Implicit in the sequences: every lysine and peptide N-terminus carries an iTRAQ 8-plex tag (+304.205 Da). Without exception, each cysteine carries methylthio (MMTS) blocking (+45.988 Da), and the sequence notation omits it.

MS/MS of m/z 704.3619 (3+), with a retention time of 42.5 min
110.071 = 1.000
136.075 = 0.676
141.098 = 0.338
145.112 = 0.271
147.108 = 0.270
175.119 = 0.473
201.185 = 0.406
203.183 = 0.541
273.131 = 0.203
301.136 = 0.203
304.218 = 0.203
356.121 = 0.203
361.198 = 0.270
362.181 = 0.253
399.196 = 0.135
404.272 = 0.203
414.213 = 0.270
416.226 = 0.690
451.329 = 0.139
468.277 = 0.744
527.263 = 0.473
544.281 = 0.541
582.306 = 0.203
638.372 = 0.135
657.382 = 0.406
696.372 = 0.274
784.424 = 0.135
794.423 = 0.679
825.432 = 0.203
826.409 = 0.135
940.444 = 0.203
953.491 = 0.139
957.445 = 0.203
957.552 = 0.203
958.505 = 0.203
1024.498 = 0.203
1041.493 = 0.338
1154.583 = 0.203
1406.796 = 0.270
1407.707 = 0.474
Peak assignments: y1 (175.119), y4 (416.226), y5 (544.281), y7 (794.423), b1 (468.277), b4 (825.432), b5 (940.444), b6 (1041.493), b7 (1154.583), y4-NH3 (399.196), y5-NH3 (527.263), internal IYH (414.213), imm. H (110.071), imm. Y (136.075)
Peptide: YLDEDTIYHLQPSGR
Match confidence: 99%
Calculated mass: 2110.0638 Da
From protein: S-adenosylmethionine synthase isoform type-2 (MAT2A, P31153)
Organism: Homo sapiens
Measured neutral mass: 2110.064 Da
Order not fixed by the main ion series: L2-E4, H9-L10, P12-G14

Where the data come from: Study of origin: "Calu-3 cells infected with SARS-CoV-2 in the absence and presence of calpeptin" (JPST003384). Taxonomy: Homo sapiens. Conditions of this sample: strain: Calu-3; material: cells. Protease used: trypsin. Spectra from TripleTOF 5600.